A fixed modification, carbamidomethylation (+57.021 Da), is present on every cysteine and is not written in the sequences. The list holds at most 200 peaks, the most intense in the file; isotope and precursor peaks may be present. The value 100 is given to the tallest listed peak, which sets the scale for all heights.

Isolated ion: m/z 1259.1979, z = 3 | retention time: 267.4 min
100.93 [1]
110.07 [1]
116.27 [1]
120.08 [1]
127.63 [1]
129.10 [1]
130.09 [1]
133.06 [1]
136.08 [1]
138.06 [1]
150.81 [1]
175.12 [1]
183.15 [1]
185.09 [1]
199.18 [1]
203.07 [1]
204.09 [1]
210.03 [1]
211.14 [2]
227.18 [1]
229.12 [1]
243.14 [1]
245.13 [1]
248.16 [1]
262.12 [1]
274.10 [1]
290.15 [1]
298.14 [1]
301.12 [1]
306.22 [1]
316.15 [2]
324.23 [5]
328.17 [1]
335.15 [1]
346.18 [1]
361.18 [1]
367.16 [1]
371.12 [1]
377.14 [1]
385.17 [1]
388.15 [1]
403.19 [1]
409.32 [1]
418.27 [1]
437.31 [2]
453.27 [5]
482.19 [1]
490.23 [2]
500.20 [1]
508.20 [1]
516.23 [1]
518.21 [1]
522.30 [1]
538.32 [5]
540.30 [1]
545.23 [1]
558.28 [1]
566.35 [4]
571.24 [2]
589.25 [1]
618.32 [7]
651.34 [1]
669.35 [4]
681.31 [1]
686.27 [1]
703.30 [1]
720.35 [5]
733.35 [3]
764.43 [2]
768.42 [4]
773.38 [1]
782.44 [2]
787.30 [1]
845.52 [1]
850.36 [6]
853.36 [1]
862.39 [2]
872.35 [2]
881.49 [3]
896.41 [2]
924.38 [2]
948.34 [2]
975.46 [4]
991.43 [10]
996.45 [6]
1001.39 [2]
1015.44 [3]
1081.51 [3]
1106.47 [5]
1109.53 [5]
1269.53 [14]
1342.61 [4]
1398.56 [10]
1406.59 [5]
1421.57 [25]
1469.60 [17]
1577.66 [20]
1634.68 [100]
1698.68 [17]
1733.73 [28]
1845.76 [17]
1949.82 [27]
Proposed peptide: SDLSDANFDPFTGYSEALFNDAEYDEEDKEADR (very strong)
Mods: none
Chemical formula: C162H227N39O66
Calculated mass: 3774.5605 Da
Backbone bonds with an ion: 22 of 32
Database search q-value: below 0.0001
Observed mass: 3774.572 Da
Peak assignments: y1 +R 175.12, y2 +D 290.15, y3 +A 361.18, y4 +E 490.23, y5 +K 618.32, y6 +D 733.35, y7 +E 862.39, y8 +E 991.43, y9 +D 1106.47, y10 +Y 1269.53, y11 +E 1398.56, y12 +A 1469.60, y14 +ND 1698.68, y15 +F 1845.76, y17(2+) +AL 1015.44, b2 +SD 203.07, b3 +L 316.15, b4 +S 403.19, b5 +D 518.21, b6 +A 589.25, b7 +N 703.30, b8 +F 850.36, b3-H2O 298.14, b4-H2O 385.17, b5-H2O 500.20, b6-H2O 571.24, b7-NH3 686.27, b29-H2O(2+) 1634.68, int(DL) 229.12, int(PF) 245.13, int(NF) 262.12, int(SDA) 274.10, int(DAN) 301.12, int(PFT-H2O) 328.17, int(PFT) 346.18, int(NFD) 377.14, int(SDAN) 388.15, imm(F) 120.08, imm(Y) 136.08

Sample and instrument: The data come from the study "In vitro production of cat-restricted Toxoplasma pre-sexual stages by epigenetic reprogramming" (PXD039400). The study's record names Homo sapiens and Toxoplasma gondii RH. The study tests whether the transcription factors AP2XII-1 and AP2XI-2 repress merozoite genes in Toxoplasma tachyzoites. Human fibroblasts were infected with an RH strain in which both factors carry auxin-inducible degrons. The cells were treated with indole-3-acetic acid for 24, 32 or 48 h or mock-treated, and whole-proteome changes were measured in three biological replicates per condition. Sample conditions: strain: RH AP2XII-1 mAID / AP2XI-2 mAID; material: infected human foreskin fibroblast cells; genotype: AP2XII-1 and AP2XI-2 conditional double knockdown (auxin-inducible degron); treatment: indole-3-acetic acid (AP2 depletion); time: 48 h; medium: DMEM with 10% fetal bovine serum. Digestion was done with trypsin. The mass spectrometer was Q Exactive HF.